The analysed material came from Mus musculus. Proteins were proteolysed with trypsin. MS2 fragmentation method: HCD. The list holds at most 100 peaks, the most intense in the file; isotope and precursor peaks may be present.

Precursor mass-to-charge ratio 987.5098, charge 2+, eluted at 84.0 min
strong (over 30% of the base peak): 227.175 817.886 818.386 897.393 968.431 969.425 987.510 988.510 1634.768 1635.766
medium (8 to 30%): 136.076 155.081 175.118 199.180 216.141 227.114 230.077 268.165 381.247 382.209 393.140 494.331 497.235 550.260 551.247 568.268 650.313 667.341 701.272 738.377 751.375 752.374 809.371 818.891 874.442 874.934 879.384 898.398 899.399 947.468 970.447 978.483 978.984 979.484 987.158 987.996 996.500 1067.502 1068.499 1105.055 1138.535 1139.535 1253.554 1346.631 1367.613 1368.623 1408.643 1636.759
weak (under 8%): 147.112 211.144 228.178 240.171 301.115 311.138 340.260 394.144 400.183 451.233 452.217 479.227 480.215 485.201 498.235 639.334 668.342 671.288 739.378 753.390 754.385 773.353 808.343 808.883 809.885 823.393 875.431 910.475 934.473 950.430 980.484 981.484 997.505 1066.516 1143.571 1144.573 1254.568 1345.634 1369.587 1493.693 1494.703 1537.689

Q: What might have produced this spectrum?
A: {"ILIPGINDAVAPVTDEEHA": "very high"}

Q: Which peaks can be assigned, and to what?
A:
155.08 → internal PG
199.18 → a2+
211.14 → internal IP
227.11 → y2+
227.18 → b2+
228.18 → b2+ M+1
230.08 → internal ND
268.17 → internal IPG
301.12 → internal NDA
340.26 → b3+
381.25 → internal LIPG
382.21 → internal PGIN
400.18 → internal GIND
485.20 → y4+
494.33 → b5+
497.24 → internal PGIND
498.24 → internal PGIND M+1
671.29 → internal PVTDEE
701.27 → y6+
808.88 → y16-H2O++
809.37 → y16-NH3++
817.89 → y16++
818.39 → y16++ M+1
818.89 → y16++ M+2
879.38 → y8-H2O+
897.39 → y8+
898.40 → y8+ M+1
899.40 → y8+ M+2
934.47 → b18-NH3++
950.43 → y9-H2O+
968.43 → y9+
987.51 → parent++
1067.50 → y10+
1068.50 → y10+ M+1
1138.54 → y11+
1139.54 → y11+ M+1
1253.55 → y12+
1254.57 → y12+ M+1
1367.61 → y13+
1368.62 → y13+ M+1
1634.77 → y16+
1635.77 → y16+ M+1
1636.76 → y16+ M+2

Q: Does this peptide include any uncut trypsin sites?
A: None were missed.

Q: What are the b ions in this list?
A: b2, b3 and b5.